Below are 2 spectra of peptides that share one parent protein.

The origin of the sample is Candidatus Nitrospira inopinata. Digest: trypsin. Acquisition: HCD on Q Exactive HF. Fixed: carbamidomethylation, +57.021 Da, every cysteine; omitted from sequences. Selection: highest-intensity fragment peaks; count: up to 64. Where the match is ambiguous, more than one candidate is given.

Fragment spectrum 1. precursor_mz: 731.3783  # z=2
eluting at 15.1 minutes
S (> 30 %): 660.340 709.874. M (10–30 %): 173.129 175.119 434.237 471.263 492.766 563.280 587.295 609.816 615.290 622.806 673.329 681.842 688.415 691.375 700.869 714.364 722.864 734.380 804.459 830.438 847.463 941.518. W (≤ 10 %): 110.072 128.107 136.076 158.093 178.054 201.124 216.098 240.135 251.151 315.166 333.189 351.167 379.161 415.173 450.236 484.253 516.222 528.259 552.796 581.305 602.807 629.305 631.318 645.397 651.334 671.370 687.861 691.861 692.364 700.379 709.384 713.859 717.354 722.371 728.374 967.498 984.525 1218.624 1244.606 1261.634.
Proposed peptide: VTGGYHLK(carb)ETGTR
Confidence: high
Peak assignments: 175.12 (y1), 333.19 (y3), 434.24 (y4), 563.28 (y5), 734.38 (y6), 847.46 (y7), 984.53 (y8), 492.77 (y8²⁺), 602.81 (y10²⁺), 1261.63 (y11), 631.32 (y11²⁺), 681.84 (y12²⁺), 201.12 (b2), 315.17 (b4), 615.29 (b6), 728.37 (b7), 158.09 (y1-NH3), 717.35 (y6-NH3), 830.44 (y7-NH3), 967.50 (y8-NH3), 484.25 (y8-NH3²⁺), 1244.61 (y11-NH3), 622.81 (y11-NH3²⁺), 673.33 (y12-NH3²⁺), 240.14 (b3-H2O), 173.13 (a2), 587.30 (a6), 700.38 (a7), 722.37 (p-H2O²⁺), 722.86 (p-NH3²⁺), 216.10 (internal TGG), 251.15 (internal HL), 379.16 (internal TGGY), 415.17 (internal GGYH), 110.07 (imm. H), 136.08 (imm. Y)

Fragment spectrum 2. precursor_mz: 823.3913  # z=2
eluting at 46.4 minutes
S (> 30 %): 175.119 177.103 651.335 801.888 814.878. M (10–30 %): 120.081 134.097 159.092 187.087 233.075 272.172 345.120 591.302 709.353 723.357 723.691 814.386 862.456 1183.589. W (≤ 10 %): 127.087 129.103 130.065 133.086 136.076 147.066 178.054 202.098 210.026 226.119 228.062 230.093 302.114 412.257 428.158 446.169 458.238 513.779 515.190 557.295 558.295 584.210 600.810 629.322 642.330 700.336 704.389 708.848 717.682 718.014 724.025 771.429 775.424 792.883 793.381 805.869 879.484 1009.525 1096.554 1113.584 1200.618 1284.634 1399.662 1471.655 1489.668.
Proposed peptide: (carb)-WDTSSFSAINYRR
Confidence: high
Peak assignments: 175.12 (y1), 879.48 (y7), 513.78 (y8²⁺), 1113.58 (y9), 557.30 (y9²⁺), 1200.62 (y10), 600.81 (y10²⁺), 651.34 (y11²⁺), 708.85 (y12²⁺), 230.09 (b1), 345.12 (b2), 446.17 (b3), 1471.66 (b12), 591.30 (y4-NH3), 704.39 (y5-NH3), 775.42 (y6-NH3), 862.46 (y7-NH3), 1009.53 (y8-NH3), 1096.55 (y9-NH3), 1183.59 (y10-NH3), 1284.63 (y11-NH3), 642.33 (y11-H2O²⁺), 1399.66 (y12-NH3), 700.34 (y12-NH3²⁺), 428.16 (b3-H2O), 515.19 (b4-H2O), 202.10 (a1), 814.39 (p-H2O²⁺), 814.88 (p-NH3²⁺), 120.08 (imm. F), 136.08 (imm. Y), 159.09 (imm. W)

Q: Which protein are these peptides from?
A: Putative Vitamin B12 transporter BtuB (NITINOP_2550, A0A0S4L0I7).

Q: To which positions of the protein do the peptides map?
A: WDTSSFSAINYRR (210-222), VTGGYHLKETGTR (436-448).

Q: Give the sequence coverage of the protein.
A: Coverage 4% (26/680 residues).